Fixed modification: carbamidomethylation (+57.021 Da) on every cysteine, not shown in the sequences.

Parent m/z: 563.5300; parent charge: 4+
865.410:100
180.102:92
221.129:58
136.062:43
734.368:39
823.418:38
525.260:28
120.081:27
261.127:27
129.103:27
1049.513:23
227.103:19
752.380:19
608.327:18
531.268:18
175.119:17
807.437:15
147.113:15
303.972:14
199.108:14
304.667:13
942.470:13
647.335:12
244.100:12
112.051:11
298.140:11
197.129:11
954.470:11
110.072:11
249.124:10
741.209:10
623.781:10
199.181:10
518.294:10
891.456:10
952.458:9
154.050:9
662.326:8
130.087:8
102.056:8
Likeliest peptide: TFTGEHVVALM(+15.99)PEAGSPQHAR 0.90
Elemental formula: C97H151N29O31S
Precursor mass error: +2.5 ppm
Matched intensity: 40%
Bond coverage: 8 of 20
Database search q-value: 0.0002
From protein: Ganglioside-induced differentiation-associated protein 1-like 1 (Gdap1l1, Q8VE33)
Position in protein: 124-144
Protein's organism: Mus musculus
Neutral mass: 2250.091 Da
Peak labels: {"221.129": "a2", "734.368": "y7-H2O", "823.418": "y8", "525.260": "y10++", "120.081": "immonium F", "1049.513": "y10", "752.380": "y7", "608.327": "y5", "175.119": "y1", "304.667": "y5++", "942.470": "b9", "298.140": "internal PEA", "110.072": "immonium H", "249.124": "b2", "952.458": "y9", "102.056": "immonium E"}

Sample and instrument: Sample source (organism): Mus musculus. Recorded for this sample: material: brain hemisphere dissociated cells; genotype: wild type (R6/2 littermate); treatment: UV cross-linked (254 nm); extract: oligo(dT) pull-down of RNA-bound peptides; method: Q Exactive HF, C18 nanoLC, DDA. Proteins were proteolysed with trypsin. MS/MS fragmentation: HCD.